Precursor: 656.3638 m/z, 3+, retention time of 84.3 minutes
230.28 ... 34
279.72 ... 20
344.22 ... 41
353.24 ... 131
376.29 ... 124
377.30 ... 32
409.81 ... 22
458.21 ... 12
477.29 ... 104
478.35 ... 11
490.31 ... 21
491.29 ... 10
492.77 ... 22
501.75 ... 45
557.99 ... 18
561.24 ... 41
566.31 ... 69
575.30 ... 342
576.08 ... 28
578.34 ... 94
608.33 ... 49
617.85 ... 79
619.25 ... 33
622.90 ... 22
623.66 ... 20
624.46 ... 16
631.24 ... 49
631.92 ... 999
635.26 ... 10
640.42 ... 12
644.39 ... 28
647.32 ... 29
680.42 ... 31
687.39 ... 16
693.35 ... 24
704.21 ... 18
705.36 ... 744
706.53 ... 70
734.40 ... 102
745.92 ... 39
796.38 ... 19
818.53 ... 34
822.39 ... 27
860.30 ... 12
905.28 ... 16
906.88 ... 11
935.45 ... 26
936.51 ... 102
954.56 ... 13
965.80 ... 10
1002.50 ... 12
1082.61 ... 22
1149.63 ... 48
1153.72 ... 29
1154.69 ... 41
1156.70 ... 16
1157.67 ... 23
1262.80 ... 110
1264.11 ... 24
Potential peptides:
* (+229.16)-RGDQAASSFIPMTK(+229.16) (99%)
Elemental formula: C80[13C]8H145N21[15N]2O25S; Monoisotopic mass: 1966.0712 Da; Mass error: -0.8 ppm; Bonds covered: 6 of 13; Protein: Heat shock 70 kDa protein (PAPYR_5840, A0ABQ8UL59); Location: 504-517; Protein's organism: Paratrimastix pyriformis; Measured neutral mass: 1966.070 Da; Order not shown by the fragments: R1-S8
Interpreted peaks:
m/z 353.24: y(4)++
m/z 376.29: y(1)
m/z 377.30: y(1) 13C
m/z 409.81: y(5)++
m/z 477.29: y(2)
m/z 478.35: y(2) 13C
m/z 492.77: b(8)-H2O++
m/z 501.75: b(8)++
m/z 566.31: b(9)-H2O++
m/z 575.30: b(9)++
m/z 608.33: y(3)
m/z 622.90: b(10)-H2O++
m/z 631.92: b(10)++
m/z 680.42: b(11)++
m/z 705.36: y(4) or y(11)++
m/z 745.92: b(12)++
m/z 818.53: y(5)
m/z 1002.50: b(8)
m/z 1149.63: b(9)
m/z 1262.80: b(10)

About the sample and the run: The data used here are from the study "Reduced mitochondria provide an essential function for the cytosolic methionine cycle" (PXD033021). Material from Paratrimastix pyriformis was analysed. Sample conditions: material: cells; tmt channels: differential centrifugation subcellular fractions (LOPIT). The enzyme used for digestion was trypsin. Instrument: Orbitrap Fusion (fragmentation by CID). Low-resolution MS/MS; allow 0.5 m/z on fragment masses.